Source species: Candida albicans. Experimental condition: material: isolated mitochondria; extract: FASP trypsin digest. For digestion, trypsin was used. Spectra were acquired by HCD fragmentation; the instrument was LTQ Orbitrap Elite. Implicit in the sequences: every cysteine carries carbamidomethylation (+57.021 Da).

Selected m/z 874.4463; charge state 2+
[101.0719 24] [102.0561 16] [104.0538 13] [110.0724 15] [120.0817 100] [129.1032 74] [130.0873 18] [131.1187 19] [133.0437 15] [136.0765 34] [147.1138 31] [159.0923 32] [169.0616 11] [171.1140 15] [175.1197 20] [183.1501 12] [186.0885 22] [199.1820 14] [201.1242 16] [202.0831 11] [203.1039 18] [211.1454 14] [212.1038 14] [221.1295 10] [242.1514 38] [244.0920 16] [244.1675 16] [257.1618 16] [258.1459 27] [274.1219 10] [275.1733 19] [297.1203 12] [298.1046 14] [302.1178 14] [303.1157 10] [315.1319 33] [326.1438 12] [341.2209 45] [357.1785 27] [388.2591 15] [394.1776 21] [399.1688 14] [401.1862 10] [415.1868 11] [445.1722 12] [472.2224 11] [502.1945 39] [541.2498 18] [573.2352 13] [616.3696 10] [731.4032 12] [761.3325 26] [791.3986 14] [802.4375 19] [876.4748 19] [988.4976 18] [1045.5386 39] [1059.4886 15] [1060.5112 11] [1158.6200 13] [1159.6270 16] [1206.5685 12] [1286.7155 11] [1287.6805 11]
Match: QGEFGALGWADDLIQK
Chance of being right: 90%
PTMs: none; Theoretical neutral mass: 1746.8577 Da; Intensity explained: 54%; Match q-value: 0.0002; Protein's organism: Candida albicans; Precursor neutral mass: 1746.878 Da; Order not fixed by the main ion series: Q1-G2, F4-A6, G8-W9, D12-L13
Ions assigned: a1 at 101.0719 | immonium E at 102.0561 | immonium F at 120.0817 | y1-H2O at 129.1032 | y1-NH3 at 130.0873 | y1 at 147.1138 | immonium W at 159.0923 | b2-NH3 at 169.0616 | internal LG at 171.1140 | b2 at 186.0885 | internal IQ at 242.1514 | y2-H2O at 257.1618 | y2-NH3 at 258.1459 | y2 at 275.1733 | b3-H2O at 297.1203 | b3-NH3 at 298.1046 | b3 at 315.1319 | y3 at 388.2591 | internal ADDL at 415.1868 | b4-NH3 at 445.1722 | b5-NH3 at 502.1945 | b6-NH3 at 573.2352 | y5 at 616.3696 | y6 at 731.4032 | y7 at 802.4375 | y9 at 1045.5386 | y10 at 1158.6200 | y10 M+1 at 1159.6270